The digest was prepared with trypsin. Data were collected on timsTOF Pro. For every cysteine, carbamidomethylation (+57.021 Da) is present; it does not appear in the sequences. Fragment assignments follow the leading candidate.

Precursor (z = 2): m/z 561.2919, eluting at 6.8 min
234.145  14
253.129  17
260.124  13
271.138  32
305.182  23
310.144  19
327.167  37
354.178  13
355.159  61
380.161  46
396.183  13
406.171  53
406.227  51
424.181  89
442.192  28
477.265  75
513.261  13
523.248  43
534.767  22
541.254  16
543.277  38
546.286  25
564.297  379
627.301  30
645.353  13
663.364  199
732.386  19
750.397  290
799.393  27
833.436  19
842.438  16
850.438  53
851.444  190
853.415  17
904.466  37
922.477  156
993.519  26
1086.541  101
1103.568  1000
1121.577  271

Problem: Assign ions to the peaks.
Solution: {"234.145": "y2+ +SK", "305.182": "y3+ +A", "406.227": "y4+ +T", "477.265": "y5+ +A", "564.297": "y6+ +S", "663.364": "y7+ +V", "750.397": "y8+ +S", "851.444": "y9+ +T", "922.477": "y10+ +A", "993.519": "y11+ +A", "271.138": "b3+ +QAA", "546.286": "y6-H2O+", "645.353": "y7-H2O+", "732.386": "y8-H2O+", "833.436": "y9-H2O+", "904.466": "y10-H2O+", "253.129": "b3-H2O+", "354.178": "b4-H2O+", "355.159": "b4-NH3+", "442.192": "b5-NH3+", "541.254": "b6-NH3+", "627.301": "b7-H2O+", "799.393": "b9-H2O+", "1121.577": "prec+", "260.124": "int(ATS)"}

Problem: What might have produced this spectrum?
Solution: QAATSVSATASK
Certainty: firm, 99%
Also possible: none in contention

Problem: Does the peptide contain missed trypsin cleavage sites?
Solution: No missed cleavages.

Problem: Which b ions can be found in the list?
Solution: b3.